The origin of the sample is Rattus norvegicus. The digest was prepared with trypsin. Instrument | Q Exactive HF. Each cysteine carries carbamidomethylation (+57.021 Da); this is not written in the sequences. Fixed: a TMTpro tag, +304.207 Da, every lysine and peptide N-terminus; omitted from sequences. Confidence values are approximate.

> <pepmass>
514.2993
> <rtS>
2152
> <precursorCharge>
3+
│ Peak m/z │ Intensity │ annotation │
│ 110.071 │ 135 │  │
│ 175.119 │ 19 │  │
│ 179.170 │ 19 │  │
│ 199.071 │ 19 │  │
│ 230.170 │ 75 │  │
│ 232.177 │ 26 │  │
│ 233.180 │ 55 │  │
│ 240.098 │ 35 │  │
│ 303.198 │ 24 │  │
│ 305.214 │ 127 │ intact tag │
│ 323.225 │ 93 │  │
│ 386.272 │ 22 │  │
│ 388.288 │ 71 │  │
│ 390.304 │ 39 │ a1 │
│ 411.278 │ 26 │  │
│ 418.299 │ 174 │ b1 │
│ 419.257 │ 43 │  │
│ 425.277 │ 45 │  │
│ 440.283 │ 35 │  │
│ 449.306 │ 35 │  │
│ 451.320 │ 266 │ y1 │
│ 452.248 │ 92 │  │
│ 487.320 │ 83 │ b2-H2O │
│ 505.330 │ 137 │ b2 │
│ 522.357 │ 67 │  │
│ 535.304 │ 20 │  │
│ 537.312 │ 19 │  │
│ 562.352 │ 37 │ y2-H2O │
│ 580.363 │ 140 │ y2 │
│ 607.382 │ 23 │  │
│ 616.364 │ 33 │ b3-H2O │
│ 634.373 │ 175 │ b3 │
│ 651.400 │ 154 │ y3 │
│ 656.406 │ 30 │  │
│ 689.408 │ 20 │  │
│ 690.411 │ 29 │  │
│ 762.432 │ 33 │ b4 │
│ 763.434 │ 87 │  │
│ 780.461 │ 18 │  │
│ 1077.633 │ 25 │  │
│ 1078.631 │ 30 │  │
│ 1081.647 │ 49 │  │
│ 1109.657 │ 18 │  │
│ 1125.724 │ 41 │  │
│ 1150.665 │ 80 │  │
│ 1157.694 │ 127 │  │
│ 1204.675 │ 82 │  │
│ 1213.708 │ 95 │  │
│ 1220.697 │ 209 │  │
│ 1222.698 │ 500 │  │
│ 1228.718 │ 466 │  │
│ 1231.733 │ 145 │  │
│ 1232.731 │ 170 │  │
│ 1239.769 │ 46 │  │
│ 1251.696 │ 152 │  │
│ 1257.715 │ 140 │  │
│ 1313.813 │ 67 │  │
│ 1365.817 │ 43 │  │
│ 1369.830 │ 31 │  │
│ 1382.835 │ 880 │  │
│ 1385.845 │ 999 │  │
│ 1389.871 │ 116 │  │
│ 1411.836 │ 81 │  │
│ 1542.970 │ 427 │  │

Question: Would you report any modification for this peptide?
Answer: Modifications to report: none.

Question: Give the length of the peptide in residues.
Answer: 8 residues in total.

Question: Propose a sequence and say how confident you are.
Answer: ISEQQAEK
Estimated confidence: very high, 99%

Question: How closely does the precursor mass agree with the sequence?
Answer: The expected m/z is 514.2991, making the error +0.5 ppm.

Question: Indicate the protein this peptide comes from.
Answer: Mitochondrial adenyl nucleotide antiporter SLC25A25 (Slc25a25, Q8K3P6), residues 114 to 121.

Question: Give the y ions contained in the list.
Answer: y1, y2 and y3.

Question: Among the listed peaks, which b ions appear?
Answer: b1, b2, b3 and b4.